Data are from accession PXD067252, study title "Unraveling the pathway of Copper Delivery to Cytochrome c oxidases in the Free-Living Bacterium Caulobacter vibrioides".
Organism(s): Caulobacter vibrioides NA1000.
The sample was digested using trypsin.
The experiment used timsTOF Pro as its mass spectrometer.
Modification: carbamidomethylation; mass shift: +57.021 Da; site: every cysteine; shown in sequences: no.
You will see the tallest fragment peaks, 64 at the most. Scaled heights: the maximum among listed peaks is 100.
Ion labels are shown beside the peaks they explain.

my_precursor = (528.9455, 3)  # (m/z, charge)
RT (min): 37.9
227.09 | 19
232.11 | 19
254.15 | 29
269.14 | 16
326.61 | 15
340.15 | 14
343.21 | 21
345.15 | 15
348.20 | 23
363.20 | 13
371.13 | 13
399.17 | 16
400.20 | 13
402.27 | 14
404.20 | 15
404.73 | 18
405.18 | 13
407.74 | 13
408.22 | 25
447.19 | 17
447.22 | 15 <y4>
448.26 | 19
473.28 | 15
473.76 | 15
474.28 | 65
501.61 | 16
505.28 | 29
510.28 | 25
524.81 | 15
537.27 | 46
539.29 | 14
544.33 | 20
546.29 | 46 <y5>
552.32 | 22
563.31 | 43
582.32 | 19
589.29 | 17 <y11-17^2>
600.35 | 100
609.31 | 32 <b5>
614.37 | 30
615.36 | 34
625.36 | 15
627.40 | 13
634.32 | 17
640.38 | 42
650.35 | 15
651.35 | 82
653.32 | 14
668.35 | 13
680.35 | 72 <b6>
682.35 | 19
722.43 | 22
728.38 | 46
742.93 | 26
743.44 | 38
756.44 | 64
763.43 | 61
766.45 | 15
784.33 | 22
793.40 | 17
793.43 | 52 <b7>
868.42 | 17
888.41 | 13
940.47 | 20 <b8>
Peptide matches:
  RFSFAALM[+15.9949]VVGDQK [90%]
PTMs: oxidation on M8; Formula: C71H113N19O20S; Explained intensity: 15%; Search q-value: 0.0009; Organism: Caulobacter vibrioides; Neutral mass: 1583.815 Da